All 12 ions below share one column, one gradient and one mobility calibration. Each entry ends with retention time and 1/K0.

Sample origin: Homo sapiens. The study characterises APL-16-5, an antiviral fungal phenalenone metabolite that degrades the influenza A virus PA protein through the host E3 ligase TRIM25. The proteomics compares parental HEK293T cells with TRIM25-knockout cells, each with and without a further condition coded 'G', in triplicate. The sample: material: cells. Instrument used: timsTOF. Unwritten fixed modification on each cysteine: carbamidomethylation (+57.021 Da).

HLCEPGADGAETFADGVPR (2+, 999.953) RT 36.7 min; 1/K0 = 1.140
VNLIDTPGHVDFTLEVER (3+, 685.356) RT 63.9 min; 1/K0 = 0.892
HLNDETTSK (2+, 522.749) RT 5.0 min; 1/K0 = 0.842
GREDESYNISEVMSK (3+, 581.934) RT 33.9 min; 1/K0 = 0.812
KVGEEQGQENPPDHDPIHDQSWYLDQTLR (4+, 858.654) RT 44.6 min; 1/K0 = 0.957
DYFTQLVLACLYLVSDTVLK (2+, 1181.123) RT 90.0 min; 1/K0 = 1.325
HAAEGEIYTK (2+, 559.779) RT 8.0 min; 1/K0 = 0.868
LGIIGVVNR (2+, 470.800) RT 44.8 min; 1/K0 = 0.830
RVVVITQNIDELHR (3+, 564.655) RT 32.0 min; 1/K0 = 0.865
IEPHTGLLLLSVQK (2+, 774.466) RT 53.4 min; 1/K0 = 1.076
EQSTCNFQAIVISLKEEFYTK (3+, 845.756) RT 81.6 min; 1/K0 = 1.084
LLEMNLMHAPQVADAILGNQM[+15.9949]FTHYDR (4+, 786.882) RT 78.0 min; 1/K0 = 1.042